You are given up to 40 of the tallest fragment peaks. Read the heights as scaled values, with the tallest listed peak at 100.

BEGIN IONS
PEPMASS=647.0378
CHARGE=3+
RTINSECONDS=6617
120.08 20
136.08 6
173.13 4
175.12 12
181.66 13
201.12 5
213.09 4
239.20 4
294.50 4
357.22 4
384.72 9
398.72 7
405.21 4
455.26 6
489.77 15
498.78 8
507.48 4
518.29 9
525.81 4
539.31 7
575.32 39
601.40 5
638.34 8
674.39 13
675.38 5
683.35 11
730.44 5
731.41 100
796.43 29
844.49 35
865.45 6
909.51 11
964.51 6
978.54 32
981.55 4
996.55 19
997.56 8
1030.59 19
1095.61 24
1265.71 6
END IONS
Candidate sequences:
- SIRPDNLLSVLGVGLTER | 99%
PTMs: none | Chemical formula: C84H147N25O27 | Calculated mass: 1938.0898 Da | Precursor error: +0.9 ppm | Share of listed intensity explained: 78% | Cleavages seen: 12 of 17 | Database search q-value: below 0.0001 | Protein: Probable malate:quinone oxidoreductase (mqo, P9WJP5) | Protein positions: 337-354 | Protein's organism: Mycobacterium tuberculosis | Precursor neutral mass: 1938.092 Da | Residues the ladder does not order: S1-I2, R3-N6, T16-E17
Fragment ions:
- 175.12: y1
- 405.21: y3
- 518.29: y4
- 575.32: y5
- 674.39: y6
- 731.41: y7
- 844.49: y8
- 1030.59: y10
- 201.12: b2
- 683.35: b6
- 796.43: b7
- 398.72: b7(2+)
- 909.51: b8
- 455.26: b8(2+)
- 996.55: b9
- 498.78: b9(2+)
- 1095.61: b10
- 978.54: b9-H2O
- 489.77: b9-H2O(2+)
- 539.31: b10-H2O(2+)
- 173.13: a2
- 213.09: internal-PD
- 357.22: internal-SVLG

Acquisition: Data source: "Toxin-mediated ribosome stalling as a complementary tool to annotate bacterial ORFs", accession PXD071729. The origin of the sample is Mycobacterium tuberculosis H37Rv. The proteins were cleaved with trypsin. The instrument used was Orbitrap Eclipse.